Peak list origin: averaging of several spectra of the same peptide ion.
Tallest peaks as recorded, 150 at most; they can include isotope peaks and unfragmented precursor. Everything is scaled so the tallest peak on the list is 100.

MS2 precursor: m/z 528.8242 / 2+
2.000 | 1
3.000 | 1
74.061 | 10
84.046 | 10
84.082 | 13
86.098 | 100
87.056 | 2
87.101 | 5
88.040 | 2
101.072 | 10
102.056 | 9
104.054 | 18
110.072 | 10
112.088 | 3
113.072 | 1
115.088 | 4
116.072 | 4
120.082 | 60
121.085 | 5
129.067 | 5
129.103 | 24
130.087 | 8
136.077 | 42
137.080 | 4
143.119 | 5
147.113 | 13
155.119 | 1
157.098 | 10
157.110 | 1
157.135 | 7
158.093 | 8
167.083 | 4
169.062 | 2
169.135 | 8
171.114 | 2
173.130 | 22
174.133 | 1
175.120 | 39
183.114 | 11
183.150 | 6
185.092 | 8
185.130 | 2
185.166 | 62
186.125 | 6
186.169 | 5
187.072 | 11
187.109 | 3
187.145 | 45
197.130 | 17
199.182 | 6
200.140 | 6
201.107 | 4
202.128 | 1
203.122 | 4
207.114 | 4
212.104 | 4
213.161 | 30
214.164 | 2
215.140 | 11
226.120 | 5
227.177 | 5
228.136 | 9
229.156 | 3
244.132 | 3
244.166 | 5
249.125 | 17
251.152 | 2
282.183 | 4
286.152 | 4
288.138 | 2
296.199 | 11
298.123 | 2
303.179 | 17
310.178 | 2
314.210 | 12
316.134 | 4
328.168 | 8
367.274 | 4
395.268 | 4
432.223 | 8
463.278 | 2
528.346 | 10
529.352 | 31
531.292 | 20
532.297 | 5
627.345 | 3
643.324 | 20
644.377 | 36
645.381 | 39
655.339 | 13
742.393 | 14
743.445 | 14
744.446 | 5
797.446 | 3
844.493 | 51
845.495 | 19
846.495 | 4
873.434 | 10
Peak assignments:
ion	m/z
y_1 +R	175.12
y_2 +Q	303.18
y_3 +E	432.22
y_4 +V	531.29
y_5 +L	644.38
y_6 +V	743.45
y_7 +T	844.49
b_2 +LV	213.16
b_3 +T	314.21
y_1-H2O	157.11
y_1-NH3	158.09
y_2-NH3	286.15
y_5-NH3	627.35
y_8-H2O²⁺	463.28
b_3-H2O	296.20
b_4-H2O	395.27
a_2	185.17
imm T	74.06
imm E-H2O	84.05
imm L/I	86.10
imm Q	101.07
imm E	102.06
imm R-NH3	112.09
imm L/I 13C	87.10
a_2 13C	186.17
b_2 13C	214.16
y_4 13C	532.30
y_6 13C	744.45
y_7 13C	845.50
y_7 13C2	846.50
Interpretation: LVTVLVEQR, almost certain, 99%
Modified residues: none | Calculated monoisotopic mass: 1055.6339 Da | Matched intensity: 44% | Backbone bonds with an ion: 7 of 8 | Order not fixed by the main ion series: L1-V2

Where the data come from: The sample derives from Escherichia coli. These are HCD spectra.